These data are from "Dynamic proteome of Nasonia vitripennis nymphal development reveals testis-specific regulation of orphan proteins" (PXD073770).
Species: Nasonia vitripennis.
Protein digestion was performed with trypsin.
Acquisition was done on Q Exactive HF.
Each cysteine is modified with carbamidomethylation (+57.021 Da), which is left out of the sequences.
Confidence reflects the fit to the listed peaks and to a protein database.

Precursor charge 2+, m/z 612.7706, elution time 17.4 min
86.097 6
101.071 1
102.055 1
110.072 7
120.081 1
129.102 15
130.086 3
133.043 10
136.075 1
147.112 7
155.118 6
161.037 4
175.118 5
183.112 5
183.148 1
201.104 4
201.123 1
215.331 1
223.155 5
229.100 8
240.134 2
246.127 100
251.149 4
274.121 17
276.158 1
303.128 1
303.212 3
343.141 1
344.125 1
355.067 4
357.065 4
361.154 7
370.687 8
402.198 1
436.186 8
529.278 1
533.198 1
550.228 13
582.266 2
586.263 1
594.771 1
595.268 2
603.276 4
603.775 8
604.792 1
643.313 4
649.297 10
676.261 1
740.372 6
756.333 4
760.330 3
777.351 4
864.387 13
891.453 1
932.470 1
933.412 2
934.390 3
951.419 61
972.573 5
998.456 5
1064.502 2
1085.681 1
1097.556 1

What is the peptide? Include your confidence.
#1 CISSQVNCEK: confident

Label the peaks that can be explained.
86.097 immonium L/I, 101.071 immonium Q, 102.055 immonium E, 129.102 y1-H2O, 130.086 y1-NH3, 133.043 a1, 147.112 y1, 183.112 internal IS-H2O, 201.123 internal IS, 246.127 a2, 274.121 b2, 276.158 y2, 303.128 internal SSQ, 343.141 b3-H2O, 361.154 b3, 402.198 internal SSQV, 436.186 y3, 533.198 y4-NH3, 550.228 y4, 649.297 y5, 760.330 y6-NH3, 777.351 y6, 864.387 y7, 933.412 y8-H2O, 934.390 y8-NH3, 951.419 y8, 1064.502 y9

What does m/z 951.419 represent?
The peak at m/z 951.419 is the ion y8, which here means the last 8 residues (SSQVNCEK), charge 1+.

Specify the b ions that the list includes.
b2 and b3.

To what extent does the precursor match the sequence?
Calculated m/z: 612.7710; error: -0.7 ppm.

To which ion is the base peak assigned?
The peak at m/z 246.127 comes from a2, that is, the first 2 residues (CI), charge 1+, minus CO.